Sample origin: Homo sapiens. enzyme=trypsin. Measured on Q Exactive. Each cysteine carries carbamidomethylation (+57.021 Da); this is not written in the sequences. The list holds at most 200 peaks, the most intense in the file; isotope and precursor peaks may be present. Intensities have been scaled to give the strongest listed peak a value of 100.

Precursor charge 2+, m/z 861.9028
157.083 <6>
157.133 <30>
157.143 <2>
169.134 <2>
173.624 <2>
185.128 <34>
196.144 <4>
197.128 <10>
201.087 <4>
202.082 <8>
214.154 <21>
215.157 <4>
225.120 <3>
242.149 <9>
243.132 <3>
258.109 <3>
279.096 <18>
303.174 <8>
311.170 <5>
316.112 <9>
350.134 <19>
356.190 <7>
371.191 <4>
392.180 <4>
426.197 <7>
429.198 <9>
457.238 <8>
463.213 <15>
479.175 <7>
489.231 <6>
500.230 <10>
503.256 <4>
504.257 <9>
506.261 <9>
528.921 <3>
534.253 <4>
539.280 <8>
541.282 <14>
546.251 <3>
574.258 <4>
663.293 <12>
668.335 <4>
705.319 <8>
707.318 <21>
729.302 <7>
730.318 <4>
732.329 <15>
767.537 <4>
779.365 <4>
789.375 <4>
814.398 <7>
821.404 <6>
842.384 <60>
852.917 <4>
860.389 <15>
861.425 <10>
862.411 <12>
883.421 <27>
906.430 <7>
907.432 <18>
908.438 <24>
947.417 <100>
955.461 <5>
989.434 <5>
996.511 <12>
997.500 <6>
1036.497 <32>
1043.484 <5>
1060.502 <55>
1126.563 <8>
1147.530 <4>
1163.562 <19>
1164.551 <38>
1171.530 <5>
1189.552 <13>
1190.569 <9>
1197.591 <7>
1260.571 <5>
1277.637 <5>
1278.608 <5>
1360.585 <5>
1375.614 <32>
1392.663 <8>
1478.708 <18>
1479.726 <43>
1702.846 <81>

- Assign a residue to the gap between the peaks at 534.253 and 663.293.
  Taking the difference yields 129.040, in agreement with glutamate (E), residue mass 129.043.

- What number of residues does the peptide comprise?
  15 amino acid residues.

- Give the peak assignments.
  356.190 y3 +HIS; 457.238 y4 +T; 732.329 y6 +M[Oxidation]Q; 947.417 y8 +SQ; 1060.502 y9 +L; 1189.552 y10 +E; 1260.571 y11 +A; 1375.614 y12 +D; 185.128 b2 +AL; 463.213 b4 +YD; 534.253 b5 +A; 663.293 b6 +E; 668.335 y6-CH4SO; 842.384 y7-H2O; 883.421 y8-CH4SO; 996.511 y9-CH4SO; 1043.484 y9-NH3; 1171.530 y10-H2O; 157.133 a2; 506.261 a5; 316.112 int. DAE; 350.134 int. YDA; 392.180 int. LYD; 429.198 int. DAEL; 479.175 int. YDAE

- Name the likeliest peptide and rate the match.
  - ALYDAELSQM[Oxidation]QTHIS (confidence 99%)

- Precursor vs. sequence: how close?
  With a calculated m/z of 861.9038, the error comes to -1.2 ppm.

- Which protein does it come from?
  Keratin, type II cytoskeletal 6A (KRT6A, P02538), residues 300 to 314; it is shared, with other genes numbering 2.

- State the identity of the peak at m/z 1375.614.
  mz=1375.614; ion=y12; description=the last 12 residues (DAELSQMQTHIS), charge 1+

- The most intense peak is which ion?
  At m/z 947.417: y8, corresponding to the last 8 residues (SQMQTHIS), charge 1+.